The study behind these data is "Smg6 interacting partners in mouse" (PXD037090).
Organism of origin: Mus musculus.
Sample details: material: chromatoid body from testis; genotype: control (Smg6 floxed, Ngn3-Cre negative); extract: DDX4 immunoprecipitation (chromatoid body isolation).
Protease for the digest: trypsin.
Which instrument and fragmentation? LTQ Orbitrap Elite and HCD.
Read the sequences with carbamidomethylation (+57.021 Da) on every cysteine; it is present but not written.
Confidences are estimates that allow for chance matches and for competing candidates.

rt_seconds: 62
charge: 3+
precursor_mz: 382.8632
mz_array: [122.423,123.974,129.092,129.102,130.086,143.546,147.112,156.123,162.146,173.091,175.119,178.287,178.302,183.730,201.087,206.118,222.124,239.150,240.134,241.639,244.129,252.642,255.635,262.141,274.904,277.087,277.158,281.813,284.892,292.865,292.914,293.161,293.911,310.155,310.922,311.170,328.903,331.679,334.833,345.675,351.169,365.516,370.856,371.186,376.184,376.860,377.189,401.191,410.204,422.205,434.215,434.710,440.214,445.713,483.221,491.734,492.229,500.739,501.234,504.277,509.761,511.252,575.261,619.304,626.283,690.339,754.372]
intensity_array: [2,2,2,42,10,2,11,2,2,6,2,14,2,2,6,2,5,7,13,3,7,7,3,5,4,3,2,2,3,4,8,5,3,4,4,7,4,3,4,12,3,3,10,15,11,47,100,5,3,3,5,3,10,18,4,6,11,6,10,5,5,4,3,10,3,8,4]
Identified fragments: 129.102 y1-H2O; 130.086 y1-NH3; 147.112 y1; 173.091 AE-CO internal; 201.087 AE internal; 239.150 b2-H2O; 240.134 b2-NH3; 244.129 y2-H2O; 252.642 y4^2; 255.635 b5-H2O^2; 262.141 y2; 310.155 y5^2; 311.170 b3-NH3; 345.675 y6^2; 376.184 y3; 376.860 parent-H2O^3; 377.189 parent-NH3^3; 401.191 y7-H2O^2; 434.215 b8-H2O^2; 434.710 b8-NH3^2; 440.214 b4-NH3; 445.713 y8^2; 491.734 b9-H2O^2; 492.229 b9-NH3^2; 500.739 b9^2; 504.277 y4; 509.761 y9^2; 511.252 b5-NH3; 619.304 y5; 626.283 b6-NH3; 690.339 y6; 754.372 b7-NH3
Likeliest peptide: QKAEADKNDK
Match confidence: very strong, 99%
Other possibilities: none
Mods: none; Formula: C46H79N15O19; Precursor mass error: +0.1 ppm; Share of listed intensity explained: 74%; Measured neutral mass: 1145.568 Da